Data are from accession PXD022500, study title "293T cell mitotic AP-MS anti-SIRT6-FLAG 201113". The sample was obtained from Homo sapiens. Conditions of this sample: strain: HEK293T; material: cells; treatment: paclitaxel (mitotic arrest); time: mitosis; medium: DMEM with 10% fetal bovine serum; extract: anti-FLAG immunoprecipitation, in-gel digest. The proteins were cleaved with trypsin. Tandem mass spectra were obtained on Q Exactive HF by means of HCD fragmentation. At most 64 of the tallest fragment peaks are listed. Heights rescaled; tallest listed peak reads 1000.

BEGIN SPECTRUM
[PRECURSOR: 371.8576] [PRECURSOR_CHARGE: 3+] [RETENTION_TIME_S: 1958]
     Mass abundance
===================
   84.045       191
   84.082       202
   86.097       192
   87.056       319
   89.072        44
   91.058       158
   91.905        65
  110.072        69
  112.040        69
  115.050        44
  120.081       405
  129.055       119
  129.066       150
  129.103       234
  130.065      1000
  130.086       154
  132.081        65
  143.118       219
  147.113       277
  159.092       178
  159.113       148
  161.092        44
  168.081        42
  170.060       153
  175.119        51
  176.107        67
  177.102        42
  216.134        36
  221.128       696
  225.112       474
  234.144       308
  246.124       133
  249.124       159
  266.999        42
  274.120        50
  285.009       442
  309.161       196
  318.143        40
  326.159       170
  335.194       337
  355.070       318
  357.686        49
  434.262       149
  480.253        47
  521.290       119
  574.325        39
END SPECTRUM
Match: TFSWASVTSK (confident, 99%)
Chemical formula: C51H76N12O16; Calculated mass: 1112.5502 Da; Precursor mass error: +0.7 ppm; Matched intensity: 37%; Observed mass: 1112.551 Da; Residues the ladder does not order: T1-F2, S3-A5
Fragment annotation: {"a2": 221.128, "F immonium": 120.081, "y3": 335.194, "y2": 234.144, "y1": 147.113, "y1-H2O": 129.103, "K-NH3 immonium": 84.082, "b2": 249.124, "y1-NH3": 130.086, "y4": 434.262, "y5": 521.290, "b3-H2O": 318.143, "y6-H2O": 574.325, "y2-H2O": 216.134}